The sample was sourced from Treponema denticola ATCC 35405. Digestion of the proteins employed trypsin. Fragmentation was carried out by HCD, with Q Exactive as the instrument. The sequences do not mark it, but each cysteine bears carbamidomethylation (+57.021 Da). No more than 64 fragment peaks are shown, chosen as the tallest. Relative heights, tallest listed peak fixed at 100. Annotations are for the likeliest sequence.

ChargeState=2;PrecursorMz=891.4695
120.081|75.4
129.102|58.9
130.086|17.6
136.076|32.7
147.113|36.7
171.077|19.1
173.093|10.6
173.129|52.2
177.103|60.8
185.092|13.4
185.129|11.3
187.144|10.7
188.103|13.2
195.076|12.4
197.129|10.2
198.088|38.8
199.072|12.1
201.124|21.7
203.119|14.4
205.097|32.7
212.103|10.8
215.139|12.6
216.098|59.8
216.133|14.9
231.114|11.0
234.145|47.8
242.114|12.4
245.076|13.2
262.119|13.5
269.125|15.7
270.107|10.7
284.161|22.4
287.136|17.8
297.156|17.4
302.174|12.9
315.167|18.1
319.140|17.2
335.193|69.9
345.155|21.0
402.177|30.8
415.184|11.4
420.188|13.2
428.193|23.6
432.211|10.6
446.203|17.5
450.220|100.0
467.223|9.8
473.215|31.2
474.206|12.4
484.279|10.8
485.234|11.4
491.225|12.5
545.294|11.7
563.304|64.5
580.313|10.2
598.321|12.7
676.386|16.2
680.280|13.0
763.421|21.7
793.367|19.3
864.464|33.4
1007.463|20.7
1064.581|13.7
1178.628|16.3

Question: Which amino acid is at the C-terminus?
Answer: K, that is, lysine.

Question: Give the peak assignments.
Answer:
- 147.11: y(1)+ +K
- 234.15: y(2)+ +S
- 335.19: y(3)+ +T
- 450.22: y(4)+ +D
- 563.30: y(5)+ +L
- 676.39: y(6)+ +I
- 763.42: y(7)+ +S
- 864.46: y(8)+ +T
- 1064.58: y(10)+ +SI
- 1178.63: y(11)+ +N
- 205.10: b(2)+ +GF
- 319.14: b(3)+ +N
- 420.19: b(4)+ +T
- 491.23: b(5)+ +A
- 129.10: y(1)-H2O+
- 130.09: y(1)-NH3+
- 216.13: y(2)-H2O+
- 432.21: y(4)-H2O+
- 545.29: y(5)-H2O+
- 402.18: b(4)-H2O+
- 473.22: b(5)-H2O+
- 177.10: a(2)+
- 173.09: internal TA
- 173.13: internal SI-CO
- 185.13: internal AI
- 187.14: internal IT-CO
- 188.10: internal NT-CO
- 197.13: internal IT-H2O
- 198.09: internal NT-H2O
- 201.12: internal SI
- 215.14: internal IT
- 216.10: internal NT
- 262.12: internal FN
- 269.13: internal NTA-H2O
- 284.16: internal SIT-H2O
- 287.14: internal NTA
- 297.16: internal INS-H2O
- 302.17: internal SIT
- 315.17: internal INS
- 120.08: Imm-F

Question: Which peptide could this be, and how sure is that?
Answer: GFNTAINSITSILDTSK
Confidence: 99%